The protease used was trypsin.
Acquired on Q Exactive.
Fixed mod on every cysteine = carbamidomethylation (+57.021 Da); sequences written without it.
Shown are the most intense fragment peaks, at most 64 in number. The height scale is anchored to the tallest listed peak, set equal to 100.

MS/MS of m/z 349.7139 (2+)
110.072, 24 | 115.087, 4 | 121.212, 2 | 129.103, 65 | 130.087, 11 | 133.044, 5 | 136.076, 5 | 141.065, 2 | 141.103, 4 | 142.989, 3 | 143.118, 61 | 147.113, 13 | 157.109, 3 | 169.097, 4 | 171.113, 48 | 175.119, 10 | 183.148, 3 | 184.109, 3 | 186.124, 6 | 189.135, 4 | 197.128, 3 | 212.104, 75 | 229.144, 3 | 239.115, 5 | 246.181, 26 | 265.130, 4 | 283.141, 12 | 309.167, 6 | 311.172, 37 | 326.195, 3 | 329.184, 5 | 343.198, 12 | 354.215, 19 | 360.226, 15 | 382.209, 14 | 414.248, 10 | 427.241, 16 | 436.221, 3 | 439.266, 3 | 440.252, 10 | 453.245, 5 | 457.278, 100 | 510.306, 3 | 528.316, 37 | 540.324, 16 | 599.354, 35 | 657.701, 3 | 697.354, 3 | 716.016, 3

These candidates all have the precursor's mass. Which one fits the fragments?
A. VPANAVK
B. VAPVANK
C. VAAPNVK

C; VAAPNVK.

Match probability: 0.99
Marked peaks:
y1-18 129.10
y1-17 130.09
AP-28 internal 141.10
a2 143.12
y1 147.11
AP internal 169.10
b2 171.11
PN-28 internal 184.11
PN internal 212.10
y4^2 229.14
y2 246.18
APN internal 283.14
PNV internal 311.17
y3-17 343.20
y3 360.23
APNV internal 382.21
b5-17 436.22
y4-18 439.27
y4-17 440.25
b5 453.25
y4 457.28
y5 528.32
y6 599.35